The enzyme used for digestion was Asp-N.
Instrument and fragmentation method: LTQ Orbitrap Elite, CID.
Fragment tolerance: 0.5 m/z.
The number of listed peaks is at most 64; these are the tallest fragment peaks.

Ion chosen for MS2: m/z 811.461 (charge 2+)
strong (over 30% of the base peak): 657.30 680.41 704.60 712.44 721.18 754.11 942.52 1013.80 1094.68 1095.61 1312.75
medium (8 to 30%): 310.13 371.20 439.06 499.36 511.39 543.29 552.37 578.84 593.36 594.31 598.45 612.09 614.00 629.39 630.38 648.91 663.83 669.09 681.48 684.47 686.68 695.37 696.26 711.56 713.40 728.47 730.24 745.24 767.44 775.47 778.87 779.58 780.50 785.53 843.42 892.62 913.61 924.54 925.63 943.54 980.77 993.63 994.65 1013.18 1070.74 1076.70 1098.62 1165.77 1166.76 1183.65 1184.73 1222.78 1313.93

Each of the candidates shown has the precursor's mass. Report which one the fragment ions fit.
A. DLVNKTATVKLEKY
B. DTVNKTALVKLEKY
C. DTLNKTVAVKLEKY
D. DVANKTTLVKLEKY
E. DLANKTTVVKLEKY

D
Matched b and y ions by option: 13 for A, 15 for B, 13 for C, 22 for D and 13 for E.

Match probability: 99%
Interpreted peaks: 310.13 is y2, 439.06 is y3, 511.39 is b5-NH3, 552.37 is y4, 612.09 is y10++ or b6-NH3, 629.39 is b6, 630.38 is b6 iso1, 669.09 is y11++, 680.41 is y5, 681.48 is y5 iso1, 704.60 is y12++, 712.44 is b7-H2O, 721.18 is b13++, 730.24 is b7, 754.11 is y13++, 779.58 is y6, 780.50 is y6 iso1, 843.42 is b8, 892.62 is y7, 924.54 is b9-H2O, 942.52 is b9, 943.54 is b9 iso1, 993.63 is y8, 994.65 is y8 iso1, 1070.74 is b10, 1094.68 is y9, 1095.61 is y9 iso1, 1165.77 is b11-H2O, 1166.76 is b11-H2O iso1, 1183.65 is b11, 1184.73 is b11 iso1, 1222.78 is y10, 1312.75 is b12, 1313.93 is b12 iso1